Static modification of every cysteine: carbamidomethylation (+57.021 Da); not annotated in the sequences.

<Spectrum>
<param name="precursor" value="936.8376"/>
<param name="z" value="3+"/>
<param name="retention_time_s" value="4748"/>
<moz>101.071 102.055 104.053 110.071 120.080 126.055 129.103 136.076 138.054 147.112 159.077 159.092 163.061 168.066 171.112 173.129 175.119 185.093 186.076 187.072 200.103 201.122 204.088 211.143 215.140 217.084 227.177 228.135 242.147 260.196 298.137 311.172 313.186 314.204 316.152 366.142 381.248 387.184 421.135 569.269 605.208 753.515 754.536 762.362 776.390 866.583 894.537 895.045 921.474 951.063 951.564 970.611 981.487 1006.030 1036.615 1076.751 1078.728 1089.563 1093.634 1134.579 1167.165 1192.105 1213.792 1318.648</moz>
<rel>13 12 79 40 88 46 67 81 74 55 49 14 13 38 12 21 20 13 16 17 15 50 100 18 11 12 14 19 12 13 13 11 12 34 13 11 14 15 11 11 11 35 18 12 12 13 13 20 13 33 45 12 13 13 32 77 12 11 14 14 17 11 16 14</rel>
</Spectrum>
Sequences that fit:
- DAMGTM[+15.9949]DGIIDTVSATHPLLPLLGLLK	80%
- DAM[+15.9949]GTMDGIIDTVSATHPLLPLLGLLK	10%
The doubt is over which residue is modified.
Marked peaks for the leading candidate: 104.05: Imm-M; 110.07: Imm-H; 129.10: y1-H2O+; 147.11: y1+; 159.08: a2+; 187.07: b2+; 260.20: y2+; 298.14: int DTV-H2O; 316.15: int DTV; 381.25: int PLLG; 421.14: int GTM[+15.9949]D; 605.21: b6-H2O+; 753.52: y7+; 894.54: y17++; 895.05: y17++ M+1; 951.06: y18++; 951.56: y18++ M+1; 1076.75: y10+; 1093.63: y21++; 1167.17: y22++; 1213.79: y11+

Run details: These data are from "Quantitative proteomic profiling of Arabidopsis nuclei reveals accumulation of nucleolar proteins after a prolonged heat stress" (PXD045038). The sample derives from Arabidopsis thaliana. Percoll-gradient nuclei isolation from seedlings; nuclear proteins stacked in SDS-PAGE gel, in-gel trypsin digestion; nanoAcquity nanoLC coupled to Q Exactive Plus, data-dependent acquisition, label-free XIC quantification (Proline). Digestion enzyme: trypsin. The instrument in this experiment was Q Exactive Plus.